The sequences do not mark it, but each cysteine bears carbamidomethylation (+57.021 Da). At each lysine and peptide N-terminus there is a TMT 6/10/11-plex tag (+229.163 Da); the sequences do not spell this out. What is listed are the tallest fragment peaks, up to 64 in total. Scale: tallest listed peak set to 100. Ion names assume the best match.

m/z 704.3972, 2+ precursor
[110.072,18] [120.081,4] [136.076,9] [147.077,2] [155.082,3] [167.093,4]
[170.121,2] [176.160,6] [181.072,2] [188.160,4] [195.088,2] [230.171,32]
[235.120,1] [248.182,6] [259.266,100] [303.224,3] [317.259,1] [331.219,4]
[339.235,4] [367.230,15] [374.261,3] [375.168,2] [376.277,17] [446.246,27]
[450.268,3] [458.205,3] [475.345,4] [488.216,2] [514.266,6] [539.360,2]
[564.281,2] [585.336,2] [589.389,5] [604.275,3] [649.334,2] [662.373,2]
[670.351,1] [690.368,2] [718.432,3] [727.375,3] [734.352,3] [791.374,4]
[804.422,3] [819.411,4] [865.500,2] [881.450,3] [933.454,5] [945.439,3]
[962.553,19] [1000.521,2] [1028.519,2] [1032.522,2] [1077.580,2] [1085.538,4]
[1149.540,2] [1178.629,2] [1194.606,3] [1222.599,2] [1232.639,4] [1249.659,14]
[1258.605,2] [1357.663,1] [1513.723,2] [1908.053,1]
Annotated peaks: Imm-F (120.081), intact tag (230.171), a1 (303.224), b1 (331.219), y1 (376.277), b2 (446.246), y2 (475.345), int PFEN (488.216), y3 (589.389), a4 (662.373), b4 (690.368), y4 (718.432), b5 (819.411), y5 (865.500), b6 (933.454), y6 (962.553), b7 (1032.522), y7 (1077.580)
Possible peptides:
1) TDPFENVK: 0.99
Modified residues: only the fixed ones | Monoisotopic mass: 1406.7811 Da | Matched intensity: 34% | Cleavages seen: 7 of 7 | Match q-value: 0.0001 | Source protein: Quinol oxidase subunit 2 (qoxA, P34957) | Protein's organism: Bacillus subtilis

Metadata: The sample was taken from Bacillus subtilis PY79. Digest: trypsin. The mass spectrometer was Orbitrap Fusion.